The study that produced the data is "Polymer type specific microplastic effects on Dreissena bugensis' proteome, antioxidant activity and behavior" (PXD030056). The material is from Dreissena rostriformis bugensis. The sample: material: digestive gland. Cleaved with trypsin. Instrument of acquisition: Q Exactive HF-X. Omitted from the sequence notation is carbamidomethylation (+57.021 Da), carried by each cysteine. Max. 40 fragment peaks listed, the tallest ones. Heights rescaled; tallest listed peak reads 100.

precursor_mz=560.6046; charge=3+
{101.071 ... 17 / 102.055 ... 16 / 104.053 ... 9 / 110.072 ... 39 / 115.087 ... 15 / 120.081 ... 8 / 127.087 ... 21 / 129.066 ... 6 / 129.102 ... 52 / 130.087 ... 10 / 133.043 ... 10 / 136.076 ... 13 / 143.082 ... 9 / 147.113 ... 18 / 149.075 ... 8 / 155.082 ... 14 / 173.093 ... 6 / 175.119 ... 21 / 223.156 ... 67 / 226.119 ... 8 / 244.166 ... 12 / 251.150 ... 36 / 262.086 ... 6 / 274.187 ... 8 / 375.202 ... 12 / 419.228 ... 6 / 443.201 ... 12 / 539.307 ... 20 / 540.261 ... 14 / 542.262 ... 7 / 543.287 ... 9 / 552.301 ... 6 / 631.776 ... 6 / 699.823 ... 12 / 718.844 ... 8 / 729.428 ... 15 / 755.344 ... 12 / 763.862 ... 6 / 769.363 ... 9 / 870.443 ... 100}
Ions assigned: 175.119 is y1, 274.187 is y2, 540.261 is y8^2, 718.844 is y11^2, 769.363 is y12^2, 143.082 is b2, 226.119 is b3-H2O, 115.087 is a2, 102.055 is imm E, 120.081 is imm F
Call: AATNKDEREDFEVR
Chance of being right: 0.90
Competing matches: none
Mass error: +0.5 ppm
Matched intensity: 17%
Source protein: Transportin-3 (DPMN_045302, A0A9D4D7K0)
Position in protein: 809-822
Measured neutral mass: 1678.792 Da